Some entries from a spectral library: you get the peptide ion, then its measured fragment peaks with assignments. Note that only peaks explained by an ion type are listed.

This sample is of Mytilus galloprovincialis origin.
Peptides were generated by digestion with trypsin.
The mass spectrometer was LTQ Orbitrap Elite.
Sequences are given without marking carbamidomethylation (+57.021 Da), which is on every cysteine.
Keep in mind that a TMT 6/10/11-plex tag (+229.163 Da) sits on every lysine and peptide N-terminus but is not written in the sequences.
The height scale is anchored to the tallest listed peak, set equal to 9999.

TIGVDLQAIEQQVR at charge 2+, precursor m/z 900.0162
175.12, 2444 [y1]
230.17, 6818 [intact tag]
303.22, 3111 [a1]
331.22, 4132 [b1]
416.31, 1676 [a2]
444.30, 2250 [b2]
501.32, 2422 [b3]
513.28, 1794 [y4-NH3]
530.30, 2178 [y4]
600.39, 1736 [b4]
715.42, 9999 [b5]
828.50, 2816 [b6]
843.47, 2220 [y7]
956.56, 2169 [b7]
1027.60, 3796 [b8]
1084.61, 9898 [y9]
1199.63, 6174 [y10]
1355.73, 8032 [y12]
1468.82, 6127 [y13]
Confidence: 99%

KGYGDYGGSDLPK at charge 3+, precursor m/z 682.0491
136.08, 966 [imm Y]
230.17, 9999 [intact tag]
376.27, 2234 [y1]
473.33, 7769 [y2]
586.41, 1518 [y3]
902.51, 1051 [y7]
979.56, 2748 [b5]
1065.57, 1093 [y8]
1400.68, 696 [y11]
1457.70, 781 [y12]
1458.73, 3834 [b10]
Confidence: 99%

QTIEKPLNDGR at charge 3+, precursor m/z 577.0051
175.12, 1421 [y1]
215.11, 1077 [y2-NH3]
230.17, 7903 [intact tag]
232.14, 9999 [y2]
330.23, 1342 [a1]
358.23, 1980 [b1]
459.28, 1389 [b2]
572.36, 926 [b3]
671.35, 3377 [y6]
701.40, 2215 [b4]
Confidence: 99%